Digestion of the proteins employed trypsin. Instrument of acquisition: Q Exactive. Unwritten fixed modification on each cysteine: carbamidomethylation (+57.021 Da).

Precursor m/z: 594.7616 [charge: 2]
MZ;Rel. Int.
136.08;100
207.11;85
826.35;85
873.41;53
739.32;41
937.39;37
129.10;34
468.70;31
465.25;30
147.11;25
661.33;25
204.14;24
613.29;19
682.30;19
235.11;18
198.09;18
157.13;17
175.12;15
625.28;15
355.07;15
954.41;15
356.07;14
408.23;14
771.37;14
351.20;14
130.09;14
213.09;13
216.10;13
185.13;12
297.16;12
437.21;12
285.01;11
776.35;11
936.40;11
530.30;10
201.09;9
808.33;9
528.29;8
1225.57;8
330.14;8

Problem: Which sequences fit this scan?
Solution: AYQSGGCGGFGK
Chance of being right: 99%
Next best: -

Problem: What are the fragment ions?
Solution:
m/z 129.10: y(1)-H2O
m/z 130.09: y(1)-NH3
m/z 136.08: Imm-Y
m/z 147.11: y(1)
m/z 198.09: int QS-H2O
m/z 204.14: y(2)
m/z 207.11: a(2)
m/z 216.10: int QS
m/z 235.11: b(2)
m/z 330.14: int QSGG
m/z 351.20: y(3)
m/z 408.23: y(4)
m/z 465.25: y(5)
m/z 468.70: y(10)-H2O^2
m/z 625.28: y(6)
m/z 682.30: y(7)
m/z 739.32: y(8)
m/z 808.33: y(9)-H2O
m/z 826.35: y(9)
m/z 936.40: y(10)-H2O
m/z 937.39: y(10)-NH3
m/z 954.41: y(10)